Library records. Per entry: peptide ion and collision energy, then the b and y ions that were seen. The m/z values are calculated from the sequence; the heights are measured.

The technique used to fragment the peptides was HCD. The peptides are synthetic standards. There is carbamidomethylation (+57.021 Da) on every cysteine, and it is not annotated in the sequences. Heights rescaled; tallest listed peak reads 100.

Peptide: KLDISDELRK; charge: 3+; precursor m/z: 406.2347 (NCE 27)
147.113 50.5 <y1>,
208.653 14.6 <y3++>,
273.174 16.9 <y4++>,
303.214 11.2 <y2>,
330.687 12.4 <y5++>,
357.213 16.9 <b3>,
374.203 21.3 <y6++>,
416.298 29.2 <y3>,
430.745 32.6 <y7++>,
470.297 20.2 <b4>,
488.259 55.0 <y8++>,
535.796 14.6 <b9++>,
544.801 100.0 <y9++>,
660.367 36.0 <y5>,
672.356 15.7 <b6>,
747.400 68.5 <y6>,
860.484 16.9 <y7>,
975.511 9.0 <y8>

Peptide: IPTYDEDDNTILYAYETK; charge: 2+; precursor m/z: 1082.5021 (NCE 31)
147.113 14.1 <y1>,
211.144 32.6 <b2>,
248.160 75.0 <y2>,
312.192 26.1 <b3>,
377.203 33.7 <y3>,
475.255 8.7 <b4>,
540.266 78.3 <y4>,
590.282 21.7 <b5>,
611.304 100.0 <y5>,
719.325 10.9 <b6>,
774.367 96.7 <y6>,
834.352 13.0 <b7>,
887.451 82.6 <y7>,
926.910 1.1 <y15++>,
949.379 17.4 <b8>,
977.434 1.1 <y16++>,
1000.535 29.3 <y8>,
1025.960 81.5 <y17++>,
1063.422 6.5 <b9>,
1101.583 15.2 <y9>,
1164.469 26.1 <b10>,
1215.626 19.6 <y10>,
1277.553 28.3 <b11>,
1330.652 18.5 <y11>,
1390.637 12.0 <b12>,
1445.679 22.8 <y12>,
1574.722 10.9 <y13>,
1689.749 14.1 <y14>,
1852.812 5.4 <y15>,
1953.860 4.3 <y16>

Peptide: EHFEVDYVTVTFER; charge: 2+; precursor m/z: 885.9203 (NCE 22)
267.109 99.0 <b2>,
414.177 49.0 <b3>,
543.220 47.0 <b4>,
552.278 55.0 <y4>,
642.288 57.0 <b5>,
752.394 69.0 <y6>,
757.315 42.0 <b6>,
821.399 52.0 <y13++>,
851.462 37.0 <y7>,
920.378 13.0 <b7>,
1014.525 36.0 <y8>,
1019.447 43.0 <b8>,
1120.495 17.0 <b9>,
1129.552 100.0 <y9>,
1228.621 60.0 <y10>,
1357.663 63.0 <y11>,
1504.732 52.0 <y12>

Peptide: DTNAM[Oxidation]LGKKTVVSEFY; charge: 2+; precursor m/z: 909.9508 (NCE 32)
182.081 34.0 <y1>,
217.082 63.0 <b2>,
329.150 100.0 <y2>,
331.125 39.0 <b3>,
402.162 60.0 <b4>,
538.774 7.0 <b10++>,
549.197 35.0 <b5>,
579.314 8.0 <y10++>,
588.308 10.0 <b11++>,
662.281 12.0 <b6>,
681.358 4.0 <b13++>,
719.303 4.0 <b7>,
744.892 4.0 <y13++>,
745.880 11.0 <b14++>,
819.414 6.0 <b15++>,
847.398 4.0 <b8>,
852.437 5.0 <y15++>,
972.504 7.0 <y8>,
975.493 7.0 <b9>,
1076.541 7.0 <b10>,
1157.620 23.0 <y10>,
1175.609 11.0 <b11>,
1270.704 8.0 <y11>,
1274.677 13.0 <b12>

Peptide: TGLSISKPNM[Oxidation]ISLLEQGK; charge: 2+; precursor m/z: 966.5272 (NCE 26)
147.113 4.0 <y1>,
204.134 18.0 <y2>,
272.160 6.0 <b3>,
332.193 26.0 <y3>,
359.193 15.0 <b4>,
461.235 24.0 <y4>,
472.277 15.0 <b5>,
559.309 11.0 <b6>,
574.320 17.0 <y5>,
623.329 8.0 <y11++>,
687.404 37.0 <y6>,
730.893 12.0 <y13++>,
774.436 15.0 <y7>,
787.435 13.0 <y14++>,
800.934 4.0 <b15++>,
830.951 12.0 <y15++>,
887.520 8.0 <y8>,
916.003 4.0 <y17++>,
1045.535 4.0 <b10>,
1148.598 4.0 <y10>,
1158.619 9.0 <b11>,
1245.651 100.0 <y11>,
1358.735 8.0 <b13>,
1373.746 12.0 <y12>,
1460.778 29.0 <y13>,
1471.819 10.0 <b14>,
1573.862 3.0 <y14>,
1600.861 16.0 <b15>,
1728.920 7.0 <b16>

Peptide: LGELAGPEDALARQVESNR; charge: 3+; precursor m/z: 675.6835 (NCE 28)
171.113 7.0 <b2>,
300.155 26.0 <b3>,
376.194 1.0 <y3>,
413.239 5.0 <b4>,
484.277 5.0 <b5>,
541.298 1.0 <b6>,
572.315 6.0 <y10++>,
629.829 2.0 <y11++>,
694.350 1.0 <y12++>,
742.876 28.0 <y13++>,
771.387 100.0 <y14++>,
806.906 74.0 <y15++>,
863.448 22.0 <y16++>,
927.969 4.0 <y17++>,
956.480 14.0 <y18++>

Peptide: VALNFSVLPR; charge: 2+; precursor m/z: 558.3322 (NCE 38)
171.113 65.0 <b2>,
175.119 17.0 <y1>,
272.172 42.0 <y2>,
284.197 9.0 <b3>,
359.716 1.0 <y6++>,
385.256 27.0 <y3>,
398.240 3.0 <b4>,
484.324 35.0 <y4>,
545.308 3.0 <b5>,
571.356 100.0 <y5>,
718.425 76.0 <y6>,
832.468 92.0 <y7>,
945.552 39.0 <y8>,
1016.589 20.0 <y9>

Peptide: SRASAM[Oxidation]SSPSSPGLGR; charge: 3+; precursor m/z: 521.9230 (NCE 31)
175.119 2.0 <y1>,
232.140 2.0 <y2>,
250.153 9.0 <y5++>,
293.669 2.0 <y6++>,
310.645 18.0 <b6++>,
354.161 5.0 <b7++>,
385.711 28.0 <y8++>,
397.677 2.0 <b8++>,
402.246 5.0 <y4>,
429.227 2.0 <y9++>,
473.247 22.0 <b5>,
499.299 33.0 <y5>,
586.331 15.0 <y6>,
620.282 20.0 <b6>,
673.363 21.0 <y7>,
707.314 9.0 <b7>,
770.416 100.0 <y8>,
794.346 26.0 <b8>,
857.448 2.0 <y9>,
944.480 3.0 <y10>,
1065.463 2.0 <b11>

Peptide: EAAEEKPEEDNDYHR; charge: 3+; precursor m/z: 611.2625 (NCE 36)
156.593 3.0 <y2++>,
175.119 37.0 <y1>,
201.087 58.0 <b2>,
238.124 8.0 <y3++>,
272.124 6.0 <b3>,
295.638 4.0 <y4++>,
312.178 23.0 <y2>,
352.659 5.0 <y5++>,
401.167 3.0 <b4>,
410.173 3.0 <y6++>,
474.694 1.0 <y7++>,
475.241 59.0 <y3>,
530.209 5.0 <b5>,
539.215 2.0 <y8++>,
587.742 39.0 <y9++>,
590.268 24.0 <y4>,
651.789 17.0 <y10++>,
704.311 34.0 <y5>,
716.310 5.0 <y11++>,
780.832 5.0 <y12++>,
816.350 9.0 <y13++>,
819.338 22.0 <y6>,
851.869 1.0 <y14++>,
948.381 23.0 <y7>,
1077.423 15.0 <y8>,
1174.476 100.0 <y9>,
1302.571 2.0 <y10>,
1431.614 1.0 <y11>

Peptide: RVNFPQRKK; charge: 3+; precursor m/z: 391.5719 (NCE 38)
256.177 24.6 <b2>,
275.208 8.7 <y2>,
328.714 8.7 <y5++>,
370.220 100.0 <b3>,
517.288 17.4 <b4>,
559.367 24.6 <y4>,
656.420 47.8 <y5>